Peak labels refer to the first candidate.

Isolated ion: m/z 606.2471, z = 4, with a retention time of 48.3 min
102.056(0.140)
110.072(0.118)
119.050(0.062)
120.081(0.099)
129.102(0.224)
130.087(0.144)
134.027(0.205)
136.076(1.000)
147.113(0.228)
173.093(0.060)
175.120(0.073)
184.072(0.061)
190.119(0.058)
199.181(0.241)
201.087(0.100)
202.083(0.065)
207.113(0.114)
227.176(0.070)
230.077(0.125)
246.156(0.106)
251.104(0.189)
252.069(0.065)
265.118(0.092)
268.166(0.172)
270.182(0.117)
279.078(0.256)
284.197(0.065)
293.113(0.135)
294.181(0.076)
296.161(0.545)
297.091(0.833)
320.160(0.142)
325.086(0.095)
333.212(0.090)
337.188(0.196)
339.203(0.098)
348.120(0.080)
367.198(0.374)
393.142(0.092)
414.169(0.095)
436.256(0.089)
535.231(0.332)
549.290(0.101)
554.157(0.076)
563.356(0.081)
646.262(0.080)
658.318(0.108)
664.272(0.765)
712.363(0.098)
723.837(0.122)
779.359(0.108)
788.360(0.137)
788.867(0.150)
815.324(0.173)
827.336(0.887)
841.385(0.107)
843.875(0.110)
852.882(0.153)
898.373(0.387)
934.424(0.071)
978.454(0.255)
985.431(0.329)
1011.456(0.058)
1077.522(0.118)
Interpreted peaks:
  147.113 y_1
  333.212 y_3
  549.290 y_5
  978.454 y_8
  1077.522 y_9
  658.318 y_11²⁺
  723.837 y_12²⁺
  788.360 y_13²⁺
  852.882 y_14²⁺
  554.157 b_4
  129.102 y_1-H2O
  130.087 y_1-NH3
  779.359 y_13-H2O²⁺
  843.875 y_14-H2O²⁺
  102.056 imm E
  110.072 imm H
  136.076 imm Y
  788.867 y_13²⁺ M+1
Putative peptide: C[Carbamidomethyl]YN[Deamidated]DYEEMTHVHEYSESVK picked at isotope +1, probability 90%
PTMs: carbamidomethylation on C1 and deamidation on N3 | Chemical formula: C103H145N25O39S2 | Intensity explained: 28% | From protein: YmaF family (CD630_36200, Q181M3) | Location: 13-31 | Order not fixed by the main ion series: C1-D4, T9-H10, H12-Y14, S15-E16, S17-V18

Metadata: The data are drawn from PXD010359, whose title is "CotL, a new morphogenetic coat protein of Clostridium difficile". Sampled organism(s): Clostridioides difficile 630. Sample conditions: strain: 630; material: spores; extract: total spore proteins, urea 8 M. Proteolysis was carried out with trypsin. Note that the data were acquired on Q Exactive HF with HCD fragmentation.